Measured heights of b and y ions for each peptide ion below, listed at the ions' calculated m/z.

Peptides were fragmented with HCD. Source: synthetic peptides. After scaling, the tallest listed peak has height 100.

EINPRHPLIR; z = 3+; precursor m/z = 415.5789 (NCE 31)
175.119	51	y1
243.134	6	b2
249.674	60	y4^2
288.203	20	y2
318.203	5	y5^2
374.198	2	b6^2
396.254	5	y6^2
401.287	28	y3
444.780	64	y7^2
498.340	50	y4
501.801	100	y8^2
558.343	21	y9^2
610.331	8	b5
635.399	10	y5
747.390	5	b6

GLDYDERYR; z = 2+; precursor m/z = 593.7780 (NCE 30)
171.113	16	b2
175.119	18	y1
286.140	15	b3
312.167	61	y4^2
338.182	7	y2
369.680	5	y5^2
451.212	100	y6^2
494.283	5	y3
508.725	14	y7^2
564.230	3	b5
623.326	6	y4
738.353	3	y5
849.374	5	b7
1016.443	3	y7

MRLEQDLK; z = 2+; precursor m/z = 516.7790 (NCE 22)
147.113	13	y1
260.197	94	y2
288.149	1	b2
387.184	3	b6^2
503.282	3	y4
530.276	4	b4
745.409	2	y6
773.361	100	b6
886.445	17	b7